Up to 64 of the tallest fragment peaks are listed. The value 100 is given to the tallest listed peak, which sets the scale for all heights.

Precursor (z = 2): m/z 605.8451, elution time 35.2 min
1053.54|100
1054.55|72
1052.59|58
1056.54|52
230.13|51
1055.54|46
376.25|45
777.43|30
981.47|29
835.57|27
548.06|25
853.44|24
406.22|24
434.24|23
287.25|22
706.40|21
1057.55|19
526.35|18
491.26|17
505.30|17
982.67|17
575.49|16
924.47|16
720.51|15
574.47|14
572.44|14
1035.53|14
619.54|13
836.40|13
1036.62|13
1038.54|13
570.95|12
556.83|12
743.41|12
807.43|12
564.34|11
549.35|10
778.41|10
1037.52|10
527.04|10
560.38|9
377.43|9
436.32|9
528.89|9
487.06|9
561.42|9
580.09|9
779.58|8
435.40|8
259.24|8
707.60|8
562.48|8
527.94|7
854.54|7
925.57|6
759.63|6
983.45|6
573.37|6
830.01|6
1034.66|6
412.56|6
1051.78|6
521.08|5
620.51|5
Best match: [TMT6plex]-GFGTNEK[TMT6plex]
Reliability: 99%
PTMs: a TMT 6/10/11-plex tag on the N-terminus and a TMT 6/10/11-plex tag on K7
Chemical formula: C48[13C]8H89N11[15N]2O16
Monoisotopic mass: 1209.6759 Da
Precursor error: -0.2 ppm
Share of listed intensity explained: 26%
Bond coverage: 5 of 6
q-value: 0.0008
Source protein: Annexin (PCAL00307_LOCUS8273, A0A7S4E6L5)
Position in protein: 316-322
Protein's organism: Pelagomonas calceolata
Residues the ladder does not order: T4-N5
Fragment assignments:
* 376.25 = y1 +K[TMT6plex]
* 505.30 = y2 +E
* 720.51 = y4 +TN
* 777.43 = y5 +G
* 924.47 = y6 +F
* 287.25 = b1 +[TMT6plex]-G
* 434.24 = b2 +F
* 491.26 = b3 +G
* 706.40 = b5 +TN
* 259.24 = a1
* 406.22 = a2
* 564.34 = a4
* 807.43 = a6
* 377.43 = y1 iso1
* 435.40 = b2 iso1
* 778.41 = y5 iso1
* 925.57 = y6 iso1

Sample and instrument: Sample species: Pelagomonas calceolata. Sample conditions: strain: CCMP1756; material: cells; medium: Aquil synthetic seawater; mixed conditions: iron replete, deplete and resupply at high and low light, day and night, plus pooled reference; fraction: 9. Proteolysis: trypsin. Instrument used: LTQ Orbitrap Velos. Fragmentation used: CID. Fragment masses are of low resolution, good to about 0.5 m/z.